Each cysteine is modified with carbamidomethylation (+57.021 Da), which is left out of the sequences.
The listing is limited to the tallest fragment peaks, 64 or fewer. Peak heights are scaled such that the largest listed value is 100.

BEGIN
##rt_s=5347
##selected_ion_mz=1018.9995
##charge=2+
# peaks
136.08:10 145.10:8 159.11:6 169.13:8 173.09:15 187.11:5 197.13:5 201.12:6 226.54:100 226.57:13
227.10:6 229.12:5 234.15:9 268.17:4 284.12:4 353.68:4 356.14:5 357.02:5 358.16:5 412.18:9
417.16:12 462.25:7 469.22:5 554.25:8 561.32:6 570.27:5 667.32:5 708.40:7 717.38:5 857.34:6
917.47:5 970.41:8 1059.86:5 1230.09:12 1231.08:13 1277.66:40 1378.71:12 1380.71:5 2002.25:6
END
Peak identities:
  234.15 y2
  462.25 y4
  561.32 y5
  708.40 y6
  1277.66 y11
  1378.71 y12
  173.09 b2
  417.16 b4
  284.12 b3-H2O
  145.10 a2
  356.14 int PEE
  570.27 int PEELT
Putative peptide: TAEDLETPEELTFVLDSK
Confidence: 90%
Modified residues: none | Theoretical neutral mass: 2035.9837 Da | Mass error: +0.3 ppm | Matched intensity: 32% | Cleavages seen: 8 of 17 | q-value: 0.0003 | Protein: Carnitine O-acetyltransferase, mitochondrial (FOMPIDRAFT_1025351, S8DZF3) | Residues: 363-380 | Measured neutral mass: 2035.984 Da

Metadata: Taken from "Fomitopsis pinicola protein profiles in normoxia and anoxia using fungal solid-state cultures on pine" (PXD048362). The analysed material came from Fomitopsis pinicola. Digestion protease: trypsin. Data were collected on Orbitrap Exploris 480.